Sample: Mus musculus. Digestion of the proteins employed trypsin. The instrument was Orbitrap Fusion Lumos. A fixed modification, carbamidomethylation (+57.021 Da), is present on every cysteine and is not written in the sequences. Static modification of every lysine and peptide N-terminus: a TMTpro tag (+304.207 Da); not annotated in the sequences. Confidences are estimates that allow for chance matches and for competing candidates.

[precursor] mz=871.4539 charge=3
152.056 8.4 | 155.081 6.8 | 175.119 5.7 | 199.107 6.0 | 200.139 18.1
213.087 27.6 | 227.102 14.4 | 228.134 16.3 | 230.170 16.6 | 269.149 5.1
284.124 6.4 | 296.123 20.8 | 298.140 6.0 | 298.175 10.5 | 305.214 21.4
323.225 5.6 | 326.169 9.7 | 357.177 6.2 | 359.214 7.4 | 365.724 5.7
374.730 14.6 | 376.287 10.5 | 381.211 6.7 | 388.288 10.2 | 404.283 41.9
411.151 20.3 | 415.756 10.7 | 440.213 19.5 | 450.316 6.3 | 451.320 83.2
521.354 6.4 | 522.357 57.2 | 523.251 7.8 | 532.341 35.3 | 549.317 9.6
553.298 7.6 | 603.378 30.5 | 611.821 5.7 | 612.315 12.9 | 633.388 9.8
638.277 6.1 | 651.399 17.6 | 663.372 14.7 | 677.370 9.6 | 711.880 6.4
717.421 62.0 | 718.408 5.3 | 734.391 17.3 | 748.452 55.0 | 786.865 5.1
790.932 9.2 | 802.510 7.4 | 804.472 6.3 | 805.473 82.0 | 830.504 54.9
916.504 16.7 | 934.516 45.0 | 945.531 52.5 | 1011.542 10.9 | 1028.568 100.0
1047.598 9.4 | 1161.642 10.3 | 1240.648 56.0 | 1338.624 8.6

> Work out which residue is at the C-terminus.
Lysine [K].

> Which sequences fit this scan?
1. VQANLDT[Phospho]PDINIEGPEAK (prob. 99%)

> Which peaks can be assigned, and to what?
mz,ion
155.08,internal GP
199.11,internal PE-CO
200.14,internal NL-CO
213.09,internal PD
227.10,internal PE
228.13,internal NL
284.12,internal EGP
298.14,internal PEA
305.21,intact tag
326.17,internal PDI
357.18,internal NIE
365.72,y4-H2O²⁺
374.73,y4²⁺
376.29,a1
404.28,b1
440.21,internal PDIN
451.32,y1
522.36,y2
532.34,b2
553.30,internal PDINI
603.38,b3
633.39,y3-H2O
651.40,y3
717.42,b4
748.45,y4
802.51,a5
805.47,y5
830.50,b5
916.50,y6-H2O
934.52,y6
945.53,b6
1028.57,b7-H3PO4
1047.60,y7
1161.64,y8
1240.65,b9-H3PO4
1338.62,b9

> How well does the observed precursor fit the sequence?
Calculated m/z 871.4537 implies an error of +0.3 ppm.

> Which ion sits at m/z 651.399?
The signal at m/z 651.399 corresponds to y3, namely the last 3 residues (EAK), charge 1+.

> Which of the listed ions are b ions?
b1, b2, b3, b4, b5, b6 and b9.

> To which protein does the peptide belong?
AHNAK nucleoprotein (Ahnak, E9Q616), residues 4944 to 4961.